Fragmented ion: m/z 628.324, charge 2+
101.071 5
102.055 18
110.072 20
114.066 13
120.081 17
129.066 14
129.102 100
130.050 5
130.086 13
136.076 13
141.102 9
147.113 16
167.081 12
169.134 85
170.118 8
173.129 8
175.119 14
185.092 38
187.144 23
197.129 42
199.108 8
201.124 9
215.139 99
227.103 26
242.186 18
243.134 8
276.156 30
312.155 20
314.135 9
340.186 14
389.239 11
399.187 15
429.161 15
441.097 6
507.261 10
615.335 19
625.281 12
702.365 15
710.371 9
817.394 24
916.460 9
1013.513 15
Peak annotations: a2 (215.139); y2 (276.156); y7 (817.394); PVD internal (312.155); y5 (615.335); a1 (102.055); y9 (1013.513); DSPE internal (429.161); PVDS internal (399.187); y6 (702.365); b3 (340.186); PVDSPE internal (625.281); y3 (389.239); y9^2+ (507.261); y8 (916.460); SPE internal (314.135); b2 (243.134); y1-18 (130.050)
Possible identities:
- EIPVDSPELKE, 0.99
Cleavages seen: 7 of 10
Residues the ladder does not order: E1-I2, P7-E8, K10-E11

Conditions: organism=Rattus norvegicus. Sample details: method: nanoLC-MS/MS, data-dependent acquisition, label-free. The digestion used trypsin.